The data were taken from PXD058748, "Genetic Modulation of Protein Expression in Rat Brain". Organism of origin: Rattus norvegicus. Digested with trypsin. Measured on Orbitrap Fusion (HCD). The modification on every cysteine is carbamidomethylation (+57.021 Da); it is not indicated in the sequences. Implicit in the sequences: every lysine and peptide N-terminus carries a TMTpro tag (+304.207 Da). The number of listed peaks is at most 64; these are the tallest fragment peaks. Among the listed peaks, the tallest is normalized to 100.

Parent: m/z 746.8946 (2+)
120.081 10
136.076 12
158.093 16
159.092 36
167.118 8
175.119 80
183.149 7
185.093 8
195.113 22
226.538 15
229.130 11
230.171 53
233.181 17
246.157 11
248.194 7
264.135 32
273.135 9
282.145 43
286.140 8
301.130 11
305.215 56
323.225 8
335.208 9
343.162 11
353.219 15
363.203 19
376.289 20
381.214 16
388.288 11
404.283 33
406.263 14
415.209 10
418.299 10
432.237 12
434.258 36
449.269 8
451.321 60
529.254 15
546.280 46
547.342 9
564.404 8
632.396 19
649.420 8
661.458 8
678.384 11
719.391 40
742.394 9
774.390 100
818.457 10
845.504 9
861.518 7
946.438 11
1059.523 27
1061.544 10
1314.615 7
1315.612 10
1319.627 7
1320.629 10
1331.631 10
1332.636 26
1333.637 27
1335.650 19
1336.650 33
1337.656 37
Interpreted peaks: 175.119 (y_1), 246.157 (y_2), 432.237 (y_3), 546.280 (y_4), 774.390 (y_6), 946.438 (y_8), 1059.523 (y_9), 434.258 (b_1), 547.342 (b_2), 719.391 (b_4), 818.457 (b_5), 1061.544 (b_7), 158.093 (y_1-NH3), 229.130 (y_2-NH3), 415.209 (y_3-NH3), 529.254 (y_4-NH3), 406.263 (a_1), 286.140 (IGD internal), 343.162 (VEN internal), 159.092 (imm W), 305.215 (tag ion)
Rank 1: EIGDVENWAR
Confidence: secure
Formula: C59[13C]7H102N16[15N]2O21; Monoisotopic mass: 1491.7642 Da; Share of listed intensity explained: 44%; Bond coverage: 8 of 9; Precursor neutral mass: 1491.775 Da